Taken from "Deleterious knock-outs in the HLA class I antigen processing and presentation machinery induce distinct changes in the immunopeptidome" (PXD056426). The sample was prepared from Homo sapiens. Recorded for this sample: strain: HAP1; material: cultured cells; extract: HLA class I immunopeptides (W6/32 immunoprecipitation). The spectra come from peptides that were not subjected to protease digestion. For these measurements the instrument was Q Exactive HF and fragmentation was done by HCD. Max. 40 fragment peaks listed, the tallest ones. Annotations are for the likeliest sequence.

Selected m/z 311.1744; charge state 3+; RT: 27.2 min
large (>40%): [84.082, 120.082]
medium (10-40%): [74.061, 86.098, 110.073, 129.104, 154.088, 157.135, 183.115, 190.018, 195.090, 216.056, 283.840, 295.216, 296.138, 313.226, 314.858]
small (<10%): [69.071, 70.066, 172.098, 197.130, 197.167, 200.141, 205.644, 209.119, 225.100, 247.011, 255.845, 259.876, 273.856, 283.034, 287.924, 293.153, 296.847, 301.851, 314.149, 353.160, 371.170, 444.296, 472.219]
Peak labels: immonium F (120.08), immonium K-NH3 (84.08), immonium H (110.07), immonium T (74.06), immonium L/I (86.10), internal-GH (195.09), b(3) (313.23), y(3)-H2O (296.14), b(2)-NH3 (183.12), b(3)-H2O (295.22), y(4) (371.17), y(5) (472.22), y(3) (314.15), y(4)-H2O (353.16), internal-HS (225.10), b(2) (200.14)
Peptide candidates:
1. KAIFTGHSA - 99%
Modifications: none
Molecular formula: C42H66N12O12
Calculated mass: 930.4923 Da
Mass error: +9.7 ppm
Explained intensity: 62%
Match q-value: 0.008
Source protein: Histone-binding protein RBBP7 (RBBP7, Q16576)
Location: 219-227
Neutral mass: 930.501 Da
Order taken from the database: K1-A2, H7-A9